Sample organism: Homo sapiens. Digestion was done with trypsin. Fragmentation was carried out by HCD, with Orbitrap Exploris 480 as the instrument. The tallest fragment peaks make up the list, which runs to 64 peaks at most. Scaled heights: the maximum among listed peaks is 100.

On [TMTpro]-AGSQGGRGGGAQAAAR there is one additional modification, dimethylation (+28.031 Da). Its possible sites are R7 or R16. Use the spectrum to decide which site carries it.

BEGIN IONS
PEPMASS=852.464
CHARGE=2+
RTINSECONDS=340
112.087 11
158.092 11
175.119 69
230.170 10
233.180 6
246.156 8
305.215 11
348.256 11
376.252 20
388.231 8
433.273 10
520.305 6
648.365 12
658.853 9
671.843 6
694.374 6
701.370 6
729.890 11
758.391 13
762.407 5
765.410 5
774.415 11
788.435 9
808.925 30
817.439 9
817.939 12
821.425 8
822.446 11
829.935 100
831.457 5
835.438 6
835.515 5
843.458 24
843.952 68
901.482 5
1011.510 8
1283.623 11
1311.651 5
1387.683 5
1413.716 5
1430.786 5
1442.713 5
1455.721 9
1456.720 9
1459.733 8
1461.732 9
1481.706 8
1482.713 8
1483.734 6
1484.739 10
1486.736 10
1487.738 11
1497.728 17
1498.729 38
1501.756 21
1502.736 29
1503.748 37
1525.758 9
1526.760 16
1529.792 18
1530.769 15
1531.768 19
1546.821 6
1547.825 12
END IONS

The assignment to R7 agrees with y1+ at 175.119, b14++ at 729.890 and y9+ at 758.391, while the assignment to R16 does not. The location is R7: [TMTpro]-AGSQGGR[Dimethyl]GGGAQAAAR.

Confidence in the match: 0.90
Fragment matches:
175.119 y1+
246.156 y2+
388.231 y4+
701.370 y8+
758.391 y9+
376.252 b1+
433.273 b2+
520.305 b3+
648.365 b4+
762.407 b6+
658.853 b12++
694.374 b13++
729.890 b14++
765.410 b15++
158.092 y1-NH3+
1311.651 y15-NH3+
348.256 a1+
843.458 precursor-H2O++
843.952 precursor-NH3++
112.087 imm(R-NH3)
305.215 intact tag